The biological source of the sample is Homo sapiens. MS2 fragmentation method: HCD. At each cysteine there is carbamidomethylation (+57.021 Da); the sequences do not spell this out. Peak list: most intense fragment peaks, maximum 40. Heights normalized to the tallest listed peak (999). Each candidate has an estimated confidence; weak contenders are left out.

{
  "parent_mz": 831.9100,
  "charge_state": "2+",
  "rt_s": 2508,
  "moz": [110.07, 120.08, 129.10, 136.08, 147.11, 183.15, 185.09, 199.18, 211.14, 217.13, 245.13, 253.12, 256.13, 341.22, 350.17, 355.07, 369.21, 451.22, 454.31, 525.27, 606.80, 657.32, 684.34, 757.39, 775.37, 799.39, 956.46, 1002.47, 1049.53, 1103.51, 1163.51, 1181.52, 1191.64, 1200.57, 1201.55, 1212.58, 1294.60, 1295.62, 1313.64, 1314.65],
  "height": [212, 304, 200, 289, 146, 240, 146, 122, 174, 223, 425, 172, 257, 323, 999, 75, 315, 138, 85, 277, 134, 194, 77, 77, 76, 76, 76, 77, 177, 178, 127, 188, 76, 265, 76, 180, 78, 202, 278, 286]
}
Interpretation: LPSALSDDIHYTPFS (confident)
Mods: none
Molecular formula: C76H111N17O25
Theoretical neutral mass: 1661.7937 Da
Source protein: LIM/homeobox protein Lhx6 (LHX6, Q9UPM6)
Location: 293-307
Measured neutral mass: 1661.805 Da
Order not shown by the fragments: S3-A4, S6-D8, I9-H10, F14-S15
Annotation: 110.07 -> imm. H, 120.08 -> imm. F, 136.08 -> imm. Y, 183.15 -> a2, 185.09 -> internal PS, 211.14 -> b2, 217.13 -> internal PF-CO, 245.13 -> internal PF, 253.12 -> y2, 256.13 -> internal PSA, 341.22 -> a4, 350.17 -> y3, 369.21 -> b4, 451.22 -> y4, 525.27 -> b10^2, 606.80 -> b11^2, 657.32 -> b12^2, 775.37 -> y14^2, 799.39 -> b8, 1049.53 -> b10, 1163.51 -> y10-H2O, 1181.52 -> y10, 1212.58 -> b11, 1294.60 -> y11, 1295.62 -> b12-H2O, 1313.64 -> b12, 1314.65 -> b12+i